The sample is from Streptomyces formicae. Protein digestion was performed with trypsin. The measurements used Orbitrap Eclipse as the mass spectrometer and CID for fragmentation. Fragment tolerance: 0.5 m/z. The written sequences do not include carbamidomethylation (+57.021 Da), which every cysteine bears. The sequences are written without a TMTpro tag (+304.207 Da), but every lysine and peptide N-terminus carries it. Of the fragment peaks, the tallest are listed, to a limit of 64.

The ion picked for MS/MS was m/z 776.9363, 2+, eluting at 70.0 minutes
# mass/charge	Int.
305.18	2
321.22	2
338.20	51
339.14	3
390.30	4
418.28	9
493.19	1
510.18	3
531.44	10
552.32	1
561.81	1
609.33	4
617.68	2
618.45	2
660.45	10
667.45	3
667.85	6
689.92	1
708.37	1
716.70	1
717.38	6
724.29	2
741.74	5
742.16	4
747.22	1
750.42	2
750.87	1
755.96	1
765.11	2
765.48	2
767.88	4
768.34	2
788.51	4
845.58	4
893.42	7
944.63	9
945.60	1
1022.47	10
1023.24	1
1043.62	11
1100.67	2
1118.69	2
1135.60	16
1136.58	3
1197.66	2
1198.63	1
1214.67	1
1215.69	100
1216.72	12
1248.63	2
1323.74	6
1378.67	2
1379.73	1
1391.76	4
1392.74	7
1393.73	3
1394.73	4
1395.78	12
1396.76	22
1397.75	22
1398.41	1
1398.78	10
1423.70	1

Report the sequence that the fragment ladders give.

The precursor m/z of 776.9363 at charge 2+ translates to a neutral mass of 1551.858 Da.

With water plus a proton (19.018) as the starting point, the y ladder from the C-terminus reads:
y2 338.20: +319.18 = maybe R + Y; order not shown
y4 510.18: +171.98 = maybe A + T, or D + G; order not shown
y5 609.33: +99.15 = V
y(n) 893.42: +284.09 = maybe F + H, or H + M(+15.99), or Q + R; order not shown
y(n) 1022.47: +129.05 = E
y(n) 1135.60: +113.13 = L/I
Taking the last y ion from MH+ leaves 417.27 = L/I with the terminal +304.21

b ladder from the N-terminus, baseline proton = 1.007:
b1 418.28: +417.27 = L/I with the terminal +304.21
b2 531.44: +113.16 = L/I
b3 660.45: +129.01 = E
b4 788.51: +128.06 = Q
b5 845.58: +57.07 = G
b6 944.63: +99.05 = V
b7 1043.62: +98.99 = V
b8 1100.67: +57.05 = G
b9 1215.69: +115.02 = D
b10 1378.67: +162.98 = Y
The gap from the last b ion to the whole peptide (MH+, less water) is 156.18, which corresponds to R

The matching sequence is LIEQGVVGDYR, which has a calculated mass of 1551.858 Da. The mass differences alone cannot distinguish L from I.

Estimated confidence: 0.99
Peak assignments: 1215.69 -> b9, 338.20 -> y2, 1135.60 -> y10, 1216.72 -> b9 iso1, 1043.62 -> b7, 660.45 -> b3, 1022.47 -> y9, 531.44 -> b2, 944.63 -> b6, 418.28 -> b1, 893.42 -> y8, 767.88 -> parent-H2O²⁺, 788.51 -> b4, 609.33 -> y5, 390.30 -> a1, 845.58 -> b5, 1136.58 -> y10 iso1, 510.18 -> y4, 1100.67 -> b8, 1118.69 -> y10-NH3, 1378.67 -> b10, 321.22 -> y2-NH3, 1197.66 -> b9-H2O, 945.60 -> b6 iso1, 1379.73 -> b10 iso1